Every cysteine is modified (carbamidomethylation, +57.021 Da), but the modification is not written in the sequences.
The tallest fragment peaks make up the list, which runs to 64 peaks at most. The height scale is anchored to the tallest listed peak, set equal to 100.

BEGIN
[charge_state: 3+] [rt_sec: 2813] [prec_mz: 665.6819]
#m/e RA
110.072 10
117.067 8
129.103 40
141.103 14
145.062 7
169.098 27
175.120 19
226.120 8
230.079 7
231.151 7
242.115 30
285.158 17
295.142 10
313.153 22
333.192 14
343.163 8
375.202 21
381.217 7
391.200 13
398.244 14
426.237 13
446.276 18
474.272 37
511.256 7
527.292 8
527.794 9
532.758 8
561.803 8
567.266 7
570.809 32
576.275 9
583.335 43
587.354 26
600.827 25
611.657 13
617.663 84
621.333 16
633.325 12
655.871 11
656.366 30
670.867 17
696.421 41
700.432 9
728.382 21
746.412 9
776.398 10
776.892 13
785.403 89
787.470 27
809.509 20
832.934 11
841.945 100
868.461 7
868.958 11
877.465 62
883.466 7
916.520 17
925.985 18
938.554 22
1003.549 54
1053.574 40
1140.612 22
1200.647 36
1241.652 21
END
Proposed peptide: SGPALNDVTHSESLIVAER (prob. 99%)
Mods: none; Chemical formula: C84H139N25O31; Calculated mass: 1994.0069 Da; Mass error: +8.5 ppm; Bond coverage: 15 of 18; Taxon: Homo sapiens; Neutral mass: 1994.024 Da
What each peak is: 175.12 y1; 375.20 y3; 474.27 y4; 587.35 y5; 787.47 y7; 916.52 y8; 1003.55 y9; 1140.61 y10; 570.81 y10++; 1241.65 y11; 621.33 y11++; 670.87 y12++; 728.38 y13++; 785.40 y14++; 841.95 y15++; 877.47 y16++; 925.99 y17++; 617.66 y17+++; 145.06 b2; 242.12 b3; 313.15 b4; 426.24 b5; 561.80 y10-H2O++; 776.40 y14-H2O++; 776.89 y14-NH3++; 832.93 y15-H2O++; 868.46 y16-H2O++; 868.96 y16-NH3++; 295.14 b4-H2O; 117.07 a2; 285.16 a4; 398.24 a5; 141.10 internal PA-CO; 169.10 internal PA; 226.12 internal GPA; 230.08 internal ND; 343.16 internal LND; 511.26 internal PALND; 110.07 imm. H

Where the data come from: The sample was obtained from Homo sapiens. Which fragmentation method? HCD.